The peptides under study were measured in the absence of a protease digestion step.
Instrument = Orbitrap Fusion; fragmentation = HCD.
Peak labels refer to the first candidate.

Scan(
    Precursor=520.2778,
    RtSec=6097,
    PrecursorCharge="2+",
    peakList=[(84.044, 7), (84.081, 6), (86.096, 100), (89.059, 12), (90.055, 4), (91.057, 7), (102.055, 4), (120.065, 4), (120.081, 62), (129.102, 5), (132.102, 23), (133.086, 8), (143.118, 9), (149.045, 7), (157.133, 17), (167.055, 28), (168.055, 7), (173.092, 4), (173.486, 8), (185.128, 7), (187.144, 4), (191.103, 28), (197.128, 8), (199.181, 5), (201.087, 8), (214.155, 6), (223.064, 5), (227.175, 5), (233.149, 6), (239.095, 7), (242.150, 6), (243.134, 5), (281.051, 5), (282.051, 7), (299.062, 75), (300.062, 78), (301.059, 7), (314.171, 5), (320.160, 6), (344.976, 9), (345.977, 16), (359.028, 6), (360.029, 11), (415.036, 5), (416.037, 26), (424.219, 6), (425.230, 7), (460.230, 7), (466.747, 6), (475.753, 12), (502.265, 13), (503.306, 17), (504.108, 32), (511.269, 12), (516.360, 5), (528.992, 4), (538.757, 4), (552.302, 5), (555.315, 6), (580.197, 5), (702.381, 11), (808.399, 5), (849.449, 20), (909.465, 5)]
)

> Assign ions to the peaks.
Imm-E-H2O (84.044) | Imm-L/I (86.096) | y1 (90.055) | Imm-E (102.055) | Imm-F (120.081) | y2-H2O (173.092) | y2 (191.103) | a2 (214.155) | b2 (242.150) | LAE internal (314.171) | y3-H2O (320.160) | b4-H2O (424.219) | precursor-H2O++ (511.269) | b5 (555.315) | b6 (702.381) | b7 (849.449)

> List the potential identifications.
- QLAEIFFTA: 98%

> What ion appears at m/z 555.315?
m/z 555.315, ion b5, the first 5 residues (QLAEI), charge 1+.

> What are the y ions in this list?
y1 and y2.

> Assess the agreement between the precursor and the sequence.
Taking 520.2766 as the calculated m/z, the error equals +2.4 ppm.

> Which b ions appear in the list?
b2, b5, b6 and b7.